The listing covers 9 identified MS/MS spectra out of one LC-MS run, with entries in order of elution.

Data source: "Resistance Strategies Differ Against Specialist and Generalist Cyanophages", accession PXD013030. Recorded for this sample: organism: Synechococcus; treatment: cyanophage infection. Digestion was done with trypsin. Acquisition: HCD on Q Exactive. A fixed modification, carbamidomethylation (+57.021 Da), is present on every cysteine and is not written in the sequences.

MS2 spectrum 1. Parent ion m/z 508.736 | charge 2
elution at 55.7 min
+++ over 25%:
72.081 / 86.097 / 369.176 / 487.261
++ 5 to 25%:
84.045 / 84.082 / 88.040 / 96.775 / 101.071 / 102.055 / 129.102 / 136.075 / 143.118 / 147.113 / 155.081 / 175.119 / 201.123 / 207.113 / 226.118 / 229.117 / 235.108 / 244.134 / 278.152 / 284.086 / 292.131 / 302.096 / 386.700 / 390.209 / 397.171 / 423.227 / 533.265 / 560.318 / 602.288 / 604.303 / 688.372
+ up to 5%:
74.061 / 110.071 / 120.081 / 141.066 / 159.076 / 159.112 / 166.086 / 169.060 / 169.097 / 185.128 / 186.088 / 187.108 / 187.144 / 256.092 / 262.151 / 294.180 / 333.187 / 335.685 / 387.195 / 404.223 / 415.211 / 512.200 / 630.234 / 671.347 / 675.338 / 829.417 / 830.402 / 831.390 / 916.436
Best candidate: EGDIDPGASR
Estimated probability: 0.99
Theoretical neutral mass: 1015.4571 Da
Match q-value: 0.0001
Fragment assignments: 175.119 y1+, 262.151 y2+, 333.187 y3+, 390.209 y4+, 487.261 y5+, 244.134 y5++, 602.288 y6+, 830.402 y8+, 302.096 b3+, 169.060 b2-H2O+, 284.086 b3-H2O+, 397.171 b4-H2O+, 512.200 b5-H2O+, 102.055 a1+, 159.076 a2+, 155.081 internal PG, 201.123 internal DI-CO, 226.118 internal PGA, 229.117 internal DI, 84.045 imm(E-H2O), 86.097 imm(L/I), 88.040 imm(D)

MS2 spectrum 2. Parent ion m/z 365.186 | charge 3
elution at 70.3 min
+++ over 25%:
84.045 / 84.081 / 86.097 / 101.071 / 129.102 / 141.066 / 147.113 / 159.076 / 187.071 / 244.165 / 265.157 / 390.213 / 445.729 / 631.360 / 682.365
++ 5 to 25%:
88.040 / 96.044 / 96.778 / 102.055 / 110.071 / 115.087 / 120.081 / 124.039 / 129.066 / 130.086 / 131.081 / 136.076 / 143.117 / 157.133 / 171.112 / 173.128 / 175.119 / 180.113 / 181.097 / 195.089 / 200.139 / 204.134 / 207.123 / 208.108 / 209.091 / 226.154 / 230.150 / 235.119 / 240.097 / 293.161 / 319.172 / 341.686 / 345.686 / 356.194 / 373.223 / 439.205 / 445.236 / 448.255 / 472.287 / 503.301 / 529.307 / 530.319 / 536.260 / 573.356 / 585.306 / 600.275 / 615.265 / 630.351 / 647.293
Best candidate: GEQPPHGFPK
Estimated probability: 0.99
Theoretical neutral mass: 1092.5352 Da
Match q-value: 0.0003
Fragment assignments: 147.113 y1+, 244.165 y2+, 448.255 y4+, 293.161 y5++, 682.365 y6+, 341.686 y6++, 390.213 y7++, 187.071 b2+, 129.102 y1-H2O+, 130.086 y1-NH3+, 226.154 y2-H2O+, 373.223 y3-H2O+, 445.729 y8-NH3++, 159.076 a2+, 439.205 internal PHGF, 536.260 internal PPHGF, 84.045 imm(E-H2O), 84.081 imm(K-NH3), 101.071 imm(Q), 102.055 imm(E), 110.071 imm(H), 120.081 imm(F)

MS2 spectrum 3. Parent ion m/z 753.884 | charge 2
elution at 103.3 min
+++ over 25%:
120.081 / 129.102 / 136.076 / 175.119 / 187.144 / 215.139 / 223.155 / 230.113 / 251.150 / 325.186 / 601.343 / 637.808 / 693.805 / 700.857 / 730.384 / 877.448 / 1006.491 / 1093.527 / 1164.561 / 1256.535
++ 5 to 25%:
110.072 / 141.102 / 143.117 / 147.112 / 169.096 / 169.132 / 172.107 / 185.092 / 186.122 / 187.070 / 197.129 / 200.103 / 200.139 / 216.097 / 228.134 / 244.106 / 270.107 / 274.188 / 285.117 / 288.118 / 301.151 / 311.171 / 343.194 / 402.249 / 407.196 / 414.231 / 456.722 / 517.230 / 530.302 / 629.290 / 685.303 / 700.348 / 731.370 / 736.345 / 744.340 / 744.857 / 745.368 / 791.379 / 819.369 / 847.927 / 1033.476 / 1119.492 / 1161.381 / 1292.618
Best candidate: ITQASEFEAQQVR
Estimated probability: 0.99
Theoretical neutral mass: 1505.7474 Da
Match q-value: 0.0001
Fragment assignments: 175.119 y1+, 274.188 y2+, 402.249 y3+, 530.302 y4+, 601.343 y5+, 730.384 y6+, 877.448 y7+, 1006.491 y8+, 1093.527 y9+, 1164.561 y10+, 1292.618 y11+, 215.139 b2+, 343.194 b3+, 414.231 b4+, 637.808 y11-H2O++, 197.129 b2-H2O+, 325.186 b3-H2O+, 187.144 a2+, 745.368 precursor-NH3++, 172.107 internal QA-CO, 200.103 internal QA, 200.139 internal QV-CO, 228.134 internal QV, 230.113 internal TQ, 270.107 internal ASE-H2O, 288.118 internal ASE, 301.151 internal TQA, 120.081 imm(F)

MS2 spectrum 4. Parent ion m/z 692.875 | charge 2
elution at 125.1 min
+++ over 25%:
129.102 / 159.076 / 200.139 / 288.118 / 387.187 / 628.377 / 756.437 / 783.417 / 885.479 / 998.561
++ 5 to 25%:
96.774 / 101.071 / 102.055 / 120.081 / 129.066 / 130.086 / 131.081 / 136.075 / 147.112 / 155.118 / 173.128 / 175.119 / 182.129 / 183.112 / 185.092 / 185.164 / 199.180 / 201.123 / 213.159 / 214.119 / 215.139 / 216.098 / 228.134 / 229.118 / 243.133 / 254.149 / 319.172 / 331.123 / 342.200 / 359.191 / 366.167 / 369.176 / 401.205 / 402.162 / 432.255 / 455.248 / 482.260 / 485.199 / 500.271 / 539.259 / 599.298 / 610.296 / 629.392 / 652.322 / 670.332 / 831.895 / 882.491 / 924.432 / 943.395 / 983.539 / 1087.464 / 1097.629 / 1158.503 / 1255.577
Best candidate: SAEVLEQPVLGSR
Estimated probability: 0.99
Theoretical neutral mass: 1383.7358 Da
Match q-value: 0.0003
Fragment assignments: 175.119 y1+, 319.172 y3+, 432.255 y4+, 628.377 y6+, 756.437 y7+, 885.479 y8+, 998.561 y9+, 1097.629 y10+, 159.076 b2+, 288.118 b3+, 387.187 b4+, 500.271 b5+, 369.176 b4-H2O+, 482.260 b5-H2O+, 131.081 a2+, 359.191 a4+, 185.164 internal VL-CO, 201.123 internal EV-CO, 213.159 internal VL, 215.139 internal LE-CO, 229.118 internal EV, 243.133 internal LE, 342.200 internal EVL, 101.071 imm(Q), 102.055 imm(E)

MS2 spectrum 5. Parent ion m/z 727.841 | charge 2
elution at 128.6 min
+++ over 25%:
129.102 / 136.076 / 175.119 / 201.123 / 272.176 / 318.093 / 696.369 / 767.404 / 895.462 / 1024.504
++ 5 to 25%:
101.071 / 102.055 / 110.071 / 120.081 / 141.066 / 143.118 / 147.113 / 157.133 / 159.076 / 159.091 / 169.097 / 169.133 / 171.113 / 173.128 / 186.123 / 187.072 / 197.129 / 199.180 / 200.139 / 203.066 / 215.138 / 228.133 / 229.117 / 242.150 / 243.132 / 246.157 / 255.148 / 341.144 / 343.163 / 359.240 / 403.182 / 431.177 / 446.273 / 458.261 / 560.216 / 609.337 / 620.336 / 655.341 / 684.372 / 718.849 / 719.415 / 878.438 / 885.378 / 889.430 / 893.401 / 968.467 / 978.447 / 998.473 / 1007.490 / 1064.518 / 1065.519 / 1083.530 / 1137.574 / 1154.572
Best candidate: SDDLEQASYSLAR
Estimated probability: 0.99
Theoretical neutral mass: 1453.6685 Da
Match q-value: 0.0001
Fragment assignments: 175.119 y1+, 246.157 y2+, 359.240 y3+, 446.273 y4+, 609.337 y5+, 696.369 y6+, 767.404 y7+, 895.462 y8+, 1024.504 y9+, 203.066 b2+, 318.093 b3+, 431.177 b4+, 560.216 b5+, 878.438 y8-NH3+, 403.182 a4+, 141.066 internal AS-H2O, 159.076 internal AS, 173.128 internal SL-CO, 201.123 internal SL, 215.138 internal LE-CO, 229.117 internal DL, 243.132 internal LE, 101.071 imm(Q), 102.055 imm(E), 136.076 imm(Y)

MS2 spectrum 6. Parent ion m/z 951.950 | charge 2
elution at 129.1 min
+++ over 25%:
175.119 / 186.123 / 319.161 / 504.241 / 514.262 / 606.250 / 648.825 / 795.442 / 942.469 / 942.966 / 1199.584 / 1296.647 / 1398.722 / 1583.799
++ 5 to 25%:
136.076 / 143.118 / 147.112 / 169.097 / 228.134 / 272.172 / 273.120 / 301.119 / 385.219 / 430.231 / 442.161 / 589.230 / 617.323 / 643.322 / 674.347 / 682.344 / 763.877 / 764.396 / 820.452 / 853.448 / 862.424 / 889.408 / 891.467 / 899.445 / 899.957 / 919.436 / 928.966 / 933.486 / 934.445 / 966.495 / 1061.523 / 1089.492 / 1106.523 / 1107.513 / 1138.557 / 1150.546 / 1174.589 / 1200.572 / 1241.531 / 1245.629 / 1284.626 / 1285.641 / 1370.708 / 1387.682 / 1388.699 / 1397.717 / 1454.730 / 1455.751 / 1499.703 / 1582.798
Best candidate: AEEQAEALAQSTSPLSDR
Estimated probability: 0.90
Theoretical neutral mass: 1901.8967 Da
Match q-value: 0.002
Fragment assignments: 175.119 y1+, 674.347 y6+, 862.424 y8+, 1061.523 y10+, 1174.589 y11+, 1245.629 y12+, 273.120 y2-NH3+, 942.966 precursor-H2O++

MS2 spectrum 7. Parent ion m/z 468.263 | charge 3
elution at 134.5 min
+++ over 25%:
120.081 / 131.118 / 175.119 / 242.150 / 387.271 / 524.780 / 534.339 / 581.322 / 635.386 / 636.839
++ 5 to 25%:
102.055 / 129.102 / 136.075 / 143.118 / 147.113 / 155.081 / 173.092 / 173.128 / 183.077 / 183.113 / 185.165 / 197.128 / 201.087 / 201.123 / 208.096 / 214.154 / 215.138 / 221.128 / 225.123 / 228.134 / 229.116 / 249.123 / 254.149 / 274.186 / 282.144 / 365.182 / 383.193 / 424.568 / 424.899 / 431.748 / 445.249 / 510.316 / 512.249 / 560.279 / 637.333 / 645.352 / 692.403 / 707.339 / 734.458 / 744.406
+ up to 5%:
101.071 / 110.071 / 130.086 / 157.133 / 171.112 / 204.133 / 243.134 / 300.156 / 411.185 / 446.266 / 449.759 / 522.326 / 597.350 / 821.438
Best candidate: LQLDATFSPVRR
Estimated probability: 0.90
Theoretical neutral mass: 1401.7728 Da
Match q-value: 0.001
Fragment assignments: 175.119 y1+, 431.748 y7++, 524.780 y9++, 581.322 y10++, 645.352 y11++, 242.150 b2+, 510.316 y4-NH3+, 597.350 y5-NH3+, 636.839 y11-NH3++, 225.123 b2-NH3+, 214.154 a2+, 300.156 internal LDA, 101.071 imm(Q), 120.081 imm(F)

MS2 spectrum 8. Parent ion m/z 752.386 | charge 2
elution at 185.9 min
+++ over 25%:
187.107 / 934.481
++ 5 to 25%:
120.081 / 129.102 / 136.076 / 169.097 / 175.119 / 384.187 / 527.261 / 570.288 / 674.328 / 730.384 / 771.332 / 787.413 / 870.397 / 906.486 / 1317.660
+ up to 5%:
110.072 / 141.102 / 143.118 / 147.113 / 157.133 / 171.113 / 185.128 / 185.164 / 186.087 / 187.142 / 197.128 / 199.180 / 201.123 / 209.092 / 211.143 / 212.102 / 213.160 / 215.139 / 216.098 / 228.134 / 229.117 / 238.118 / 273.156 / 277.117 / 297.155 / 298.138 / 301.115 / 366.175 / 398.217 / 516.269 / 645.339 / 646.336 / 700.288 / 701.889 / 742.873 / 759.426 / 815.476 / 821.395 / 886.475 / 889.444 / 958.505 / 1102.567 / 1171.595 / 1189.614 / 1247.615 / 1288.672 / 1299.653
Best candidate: FLHEFLFPASQPA
Estimated probability: 0.99
Theoretical neutral mass: 1502.7558 Da
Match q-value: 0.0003
Fragment assignments: 187.107 y2+, 570.288 y6+, 398.217 b3+, 527.261 b4+, 674.328 b5+, 787.413 b6+, 934.481 b7+, 516.269 b8++, 1102.567 b9+, 1317.660 b11+, 169.097 y2-H2O+, 297.155 y3-H2O+, 298.138 y3-NH3+, 384.187 y4-H2O+, 1171.595 b10-H2O+, 1299.653 b11-H2O+, 646.336 a5+, 906.486 a7+, 216.098 internal SQ, 277.117 internal EF, 110.072 imm(H), 120.081 imm(F)

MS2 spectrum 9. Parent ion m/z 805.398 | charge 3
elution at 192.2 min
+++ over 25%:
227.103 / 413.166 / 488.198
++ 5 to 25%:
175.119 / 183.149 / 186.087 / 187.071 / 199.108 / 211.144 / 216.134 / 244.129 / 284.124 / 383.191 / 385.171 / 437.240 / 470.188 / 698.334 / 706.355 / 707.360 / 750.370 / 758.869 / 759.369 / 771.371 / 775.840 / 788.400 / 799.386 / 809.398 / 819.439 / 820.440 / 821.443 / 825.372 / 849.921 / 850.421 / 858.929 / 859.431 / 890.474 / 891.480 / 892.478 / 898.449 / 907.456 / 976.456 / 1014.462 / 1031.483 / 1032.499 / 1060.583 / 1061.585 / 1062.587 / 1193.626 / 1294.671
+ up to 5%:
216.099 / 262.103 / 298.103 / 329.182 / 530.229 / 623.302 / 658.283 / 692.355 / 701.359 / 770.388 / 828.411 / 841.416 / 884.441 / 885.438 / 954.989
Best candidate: QSLAM(ox)QLNEKLEDVTPLPEGEG
Estimated probability: 0.99
Theoretical neutral mass: 2413.1683 Da
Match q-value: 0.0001
Fragment assignments: 262.103 y3+, 488.198 y5+, 698.334 y7+, 799.386 y8+, 898.449 y9+, 692.355 y13++, 216.099 b2+, 329.182 b3+, 788.400 b7+, 1031.483 b9+, 701.359 b12++, 758.869 b13++, 858.929 b15++, 907.456 b16++, 187.071 y2-H2O+, 470.188 y5-H2O+, 383.191 b4-NH3+, 530.229 b5-NH3+, 658.283 b6-NH3+, 770.388 b7-H2O+, 771.371 b7-NH3+, 884.441 b8-H2O+, 1014.462 b9-NH3+, 849.921 b15-H2O++, 850.421 b15-NH3++, 954.989 b17-H2O++, 183.149 internal PL-CO, 199.108 internal TP, 211.144 internal PL, 227.103 internal PE, 284.124 internal PEG, 413.166 internal PEGE, 437.240 internal PLPE, 623.302 internal PLPEGE, 759.369 b13++ iso1, 859.431 b15++ iso1, 885.438 b8-H2O+ iso1
Probable co-eluting peptide: ANETMGIALGMIETR (2+, m/z 803.90): 175.119 y1+, 186.087 b2+, 706.355 y6+, 819.439 y7+, 890.474 y8+, 1060.583 y10+